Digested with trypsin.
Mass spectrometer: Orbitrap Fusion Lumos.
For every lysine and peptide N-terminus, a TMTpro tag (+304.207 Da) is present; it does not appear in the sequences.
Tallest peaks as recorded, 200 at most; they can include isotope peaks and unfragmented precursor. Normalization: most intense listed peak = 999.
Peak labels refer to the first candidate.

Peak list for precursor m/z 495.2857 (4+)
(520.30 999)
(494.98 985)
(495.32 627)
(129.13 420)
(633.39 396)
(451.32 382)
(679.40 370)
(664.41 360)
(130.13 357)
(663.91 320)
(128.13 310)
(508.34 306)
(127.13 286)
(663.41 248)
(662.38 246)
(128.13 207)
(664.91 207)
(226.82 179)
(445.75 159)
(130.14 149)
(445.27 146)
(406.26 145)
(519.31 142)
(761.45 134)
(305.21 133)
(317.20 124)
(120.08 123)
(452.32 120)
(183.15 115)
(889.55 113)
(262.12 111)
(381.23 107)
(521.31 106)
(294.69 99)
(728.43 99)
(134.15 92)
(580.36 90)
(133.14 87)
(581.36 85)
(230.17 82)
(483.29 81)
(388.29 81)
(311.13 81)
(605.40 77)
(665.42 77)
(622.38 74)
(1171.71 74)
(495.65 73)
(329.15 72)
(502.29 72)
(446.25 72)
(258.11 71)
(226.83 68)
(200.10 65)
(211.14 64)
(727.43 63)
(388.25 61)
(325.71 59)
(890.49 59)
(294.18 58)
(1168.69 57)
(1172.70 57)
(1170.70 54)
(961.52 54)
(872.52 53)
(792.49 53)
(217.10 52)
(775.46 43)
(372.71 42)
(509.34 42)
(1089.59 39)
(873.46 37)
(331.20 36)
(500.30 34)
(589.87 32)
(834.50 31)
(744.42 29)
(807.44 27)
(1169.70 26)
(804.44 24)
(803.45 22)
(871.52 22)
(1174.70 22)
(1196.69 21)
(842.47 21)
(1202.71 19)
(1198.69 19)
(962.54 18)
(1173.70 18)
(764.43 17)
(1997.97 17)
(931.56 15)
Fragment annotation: 127.13 reporter; 128.13 reporter; 128.13 reporter; 129.13 reporter; 130.13 reporter; 130.14 reporter; 133.14 reporter; 134.15 reporter; 183.15 int. PL-CO; 200.10 int. AQ; 211.14 int. PL; 258.11 int. QE; 305.21 whole tag; 311.13 int. QEA-H2O; 329.15 int. QEA; 406.26 b1; 445.27 y6(2+); 451.32 y1; 452.32 y1+i; 502.29 b2-H2O; 508.34 y2; 509.34 y2+i; 520.30 b2; 521.31 b2+i; 622.38 y3; 633.39 b3; 662.38 y4-NH3; 679.40 y4; 744.42 b4-NH3; 761.45 b4; 775.46 y5-NH3; 792.49 y5; 872.52 y6-NH3; 873.46 b5-NH3; 889.55 y6; 890.49 b5; 961.52 b6; 962.54 b6+i; 1089.59 b7
Best match: TNLQEAQPLGNGK
Assignment confidence: 99%
Calculated mass: 1977.1140 Da
Precursor mass error: -0.2 ppm
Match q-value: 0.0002
Measured neutral mass: 1977.114 Da
Residues the ladder does not order: none